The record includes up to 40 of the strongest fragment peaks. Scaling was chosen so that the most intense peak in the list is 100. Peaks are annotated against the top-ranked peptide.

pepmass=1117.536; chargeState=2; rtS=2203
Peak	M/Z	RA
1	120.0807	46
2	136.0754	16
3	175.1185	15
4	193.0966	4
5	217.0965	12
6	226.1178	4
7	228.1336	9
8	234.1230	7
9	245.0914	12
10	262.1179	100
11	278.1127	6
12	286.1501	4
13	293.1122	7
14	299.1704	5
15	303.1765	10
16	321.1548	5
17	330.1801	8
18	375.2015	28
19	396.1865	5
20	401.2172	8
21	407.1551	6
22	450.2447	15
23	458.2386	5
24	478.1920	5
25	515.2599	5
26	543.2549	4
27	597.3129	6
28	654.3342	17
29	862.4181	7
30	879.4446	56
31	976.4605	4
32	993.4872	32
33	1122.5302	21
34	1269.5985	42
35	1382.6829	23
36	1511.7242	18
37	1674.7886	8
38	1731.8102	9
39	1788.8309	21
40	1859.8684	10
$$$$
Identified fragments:
  175.1185 y1
  303.1765 y2
  450.2447 y3
  597.3129 y4
  654.3342 y5
  879.4446 y7
  993.4872 y8
  1122.5302 y9
  1269.5985 y10
  1382.6829 y11
  1511.7242 y12
  1674.7886 y13
  1731.8102 y14
  1788.8309 y15
  1859.8684 y16
  262.1179 b2
  375.2015 b3
  286.1501 y2-NH3
  862.4181 y7-NH3
  976.4605 y8-NH3
  245.0914 b2-NH3
  543.2549 b6-NH3
  234.1230 a2
  226.1178 PQ internal
  228.1336 NL internal
  278.1127 GGY internal
  293.1122 YE internal
  299.1704 NLA internal
  407.1551 GGYE internal
  120.0807 imm F
  136.0754 imm Y
Best hit: FNLAGGYEIFENPQGFFQR, probability 99%
Formula: C105H144N26O29 | Monoisotopic mass: 2233.0593 Da | Share of listed intensity explained: 91% | Bonds covered: 16 of 18 | Species: Kuenenia stuttgartiensis

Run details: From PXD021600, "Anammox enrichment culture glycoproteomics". Species listed for the study: Candidatus Kuenenia stuttgartensis and Candidatus Brocadia sapporoensis. Sample conditions: material: enrichment culture biomass. enzyme=trypsin. Note that the data were acquired on Q Exactive with HCD fragmentation.